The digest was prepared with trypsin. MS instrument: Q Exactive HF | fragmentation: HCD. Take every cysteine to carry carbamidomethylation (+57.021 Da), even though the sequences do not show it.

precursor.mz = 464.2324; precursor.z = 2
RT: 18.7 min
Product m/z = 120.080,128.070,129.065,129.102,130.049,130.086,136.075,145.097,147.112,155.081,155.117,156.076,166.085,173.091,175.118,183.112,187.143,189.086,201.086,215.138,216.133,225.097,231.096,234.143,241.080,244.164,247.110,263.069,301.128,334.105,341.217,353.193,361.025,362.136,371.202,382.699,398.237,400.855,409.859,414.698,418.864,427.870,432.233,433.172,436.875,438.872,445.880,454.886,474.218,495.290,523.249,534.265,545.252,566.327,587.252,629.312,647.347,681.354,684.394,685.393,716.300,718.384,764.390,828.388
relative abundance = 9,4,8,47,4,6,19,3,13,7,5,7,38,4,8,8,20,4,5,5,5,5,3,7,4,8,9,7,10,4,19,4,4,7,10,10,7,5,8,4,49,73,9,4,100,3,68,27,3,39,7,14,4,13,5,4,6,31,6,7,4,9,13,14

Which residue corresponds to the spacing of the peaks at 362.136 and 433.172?
Spacing 71.036 -> alanine (A), residue mass 71.037.

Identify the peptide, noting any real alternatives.
VM(+15.99)DAPGPPK 99%

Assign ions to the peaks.
y1-H2O 129.102
y5 495.290
y7 681.354
y3 341.217
y8 828.388
y6 566.327
y8-CH4SO 764.390
y1 147.112
y8-CH4SO++ 382.699
b2 247.110
prec-CH4SO++ 432.233
y2 244.164
b2-CH4SO 183.112
b6-CH4SO 523.249
b3 362.136
y4 398.237
y1-NH3 130.086
b6 587.252
y8++ 414.698
M(+15.99)DA internal 334.105
b4 433.172

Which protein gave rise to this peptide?
Titin (Ttn, A2ASS6), residues 17697 to 17705.

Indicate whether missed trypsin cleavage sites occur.
No site was missed.

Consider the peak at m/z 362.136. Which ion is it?
The ion observed at m/z 362.136 is b3. It represents the first 3 residues (VMD), charge 1+.

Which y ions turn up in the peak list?
y1, y2, y3, y4, y5, y6, y7 and y8.